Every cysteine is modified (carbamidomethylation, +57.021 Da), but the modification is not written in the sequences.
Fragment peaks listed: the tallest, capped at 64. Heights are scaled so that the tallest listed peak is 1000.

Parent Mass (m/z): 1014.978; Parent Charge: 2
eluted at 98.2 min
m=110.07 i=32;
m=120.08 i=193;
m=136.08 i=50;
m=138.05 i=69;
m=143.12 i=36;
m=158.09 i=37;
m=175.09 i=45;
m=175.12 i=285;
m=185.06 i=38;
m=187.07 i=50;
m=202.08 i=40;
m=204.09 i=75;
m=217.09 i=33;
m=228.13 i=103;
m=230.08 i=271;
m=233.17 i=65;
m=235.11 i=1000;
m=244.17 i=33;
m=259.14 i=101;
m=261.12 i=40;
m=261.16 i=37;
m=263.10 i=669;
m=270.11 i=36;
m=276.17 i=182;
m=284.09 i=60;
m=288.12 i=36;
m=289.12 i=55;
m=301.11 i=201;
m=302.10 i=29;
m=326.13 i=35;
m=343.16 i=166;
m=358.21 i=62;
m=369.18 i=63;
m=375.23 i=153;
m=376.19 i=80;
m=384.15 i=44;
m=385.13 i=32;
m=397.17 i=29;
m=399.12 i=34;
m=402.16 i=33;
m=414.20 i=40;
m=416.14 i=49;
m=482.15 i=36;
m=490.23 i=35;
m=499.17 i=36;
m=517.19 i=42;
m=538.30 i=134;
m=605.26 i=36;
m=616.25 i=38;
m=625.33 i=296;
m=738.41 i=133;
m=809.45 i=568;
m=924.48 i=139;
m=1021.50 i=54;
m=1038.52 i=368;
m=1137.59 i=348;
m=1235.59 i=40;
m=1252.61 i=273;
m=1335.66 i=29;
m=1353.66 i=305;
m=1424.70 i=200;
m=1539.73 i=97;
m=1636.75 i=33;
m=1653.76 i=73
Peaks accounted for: 175.12 is y1, 276.17 is y2, 375.23 is y3, 538.30 is y4, 625.33 is y5, 738.41 is y6, 809.45 is y7, 924.48 is y8, 1038.52 is y9, 1137.59 is y10, 1252.61 is y11, 1353.66 is y12, 1424.70 is y13, 1539.73 is y14, 1653.76 is y15, 263.10 is b2, 376.19 is b3, 490.23 is b4, 605.26 is b5, 158.09 is y1-NH3, 259.14 is y2-NH3, 358.21 is y3-NH3, 1021.50 is y9-NH3, 1235.59 is y11-NH3, 1335.66 is y12-H2O, 1636.75 is y15-NH3, 235.11 is a2, 187.07 is int(DA), 202.08 is int(ND-CO), 228.13 is int(IN), 230.08 is int(ND), 233.17 is int(FI-CO), 261.16 is int(FI), 270.11 is int(DAT-H2O), 288.12 is int(DAT), 301.11 is int(NDA), 343.16 is int(IND), 402.16 is int(NDAT), 414.20 is int(INDA), 120.08 is Imm-F, 136.08 is Imm-Y
Match: DFINDATDVNDALSYVTR [0.99]
Modifications: none | Calculated monoisotopic mass: 2027.9436 Da | Matched intensity: 88% | Cleavages seen: 16 of 17 | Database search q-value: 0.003 | Source protein: Collagen alpha-1(VI) chain (Col6a1, Q04857) | Residues: 905-922 | Species: Mus musculus | Neutral mass: 2027.941 Da

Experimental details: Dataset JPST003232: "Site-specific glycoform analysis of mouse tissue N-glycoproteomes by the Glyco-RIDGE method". Sample source (organism): Mus musculus. Sample details: material: stomach. Cleavage enzyme: trypsin. The instrument used was LTQ Orbitrap Velos.